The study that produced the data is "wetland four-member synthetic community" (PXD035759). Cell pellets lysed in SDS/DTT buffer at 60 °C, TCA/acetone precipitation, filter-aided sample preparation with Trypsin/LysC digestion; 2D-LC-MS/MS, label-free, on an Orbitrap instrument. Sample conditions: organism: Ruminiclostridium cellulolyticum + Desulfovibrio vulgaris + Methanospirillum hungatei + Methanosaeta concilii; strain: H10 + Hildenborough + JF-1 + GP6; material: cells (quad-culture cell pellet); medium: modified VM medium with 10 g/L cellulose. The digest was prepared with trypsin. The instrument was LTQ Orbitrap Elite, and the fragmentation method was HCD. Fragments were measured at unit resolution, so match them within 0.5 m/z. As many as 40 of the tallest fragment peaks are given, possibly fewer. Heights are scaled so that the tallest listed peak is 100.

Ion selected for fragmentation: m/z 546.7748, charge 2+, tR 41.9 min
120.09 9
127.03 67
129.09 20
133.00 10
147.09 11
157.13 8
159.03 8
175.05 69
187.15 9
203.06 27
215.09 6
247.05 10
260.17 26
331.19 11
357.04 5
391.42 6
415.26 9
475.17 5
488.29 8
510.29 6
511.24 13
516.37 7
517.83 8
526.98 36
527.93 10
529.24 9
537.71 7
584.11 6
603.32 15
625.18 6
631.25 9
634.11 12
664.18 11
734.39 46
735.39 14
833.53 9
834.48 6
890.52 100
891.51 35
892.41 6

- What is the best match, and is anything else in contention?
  {"AMGVMDDLLK": "almost certain, 99%"}

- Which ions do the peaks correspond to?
  y1	147.09
y4	488.29
y5	603.32
y6	734.39
y7	833.53
y8	890.52
y9^2+	511.24
b2	203.06
y1-H2O	129.09
a2	175.05
a4	331.19
b3 or y2	260.17
p-H2O^2+	537.71
y6 iso1	735.39
y7 iso1	834.48
y8 iso1	891.51

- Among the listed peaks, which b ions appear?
  b2.

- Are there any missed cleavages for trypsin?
  There are none.

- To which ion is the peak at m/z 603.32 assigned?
  The peak at m/z 603.32 is y5: the last 5 residues (DDLLK), charge 1+.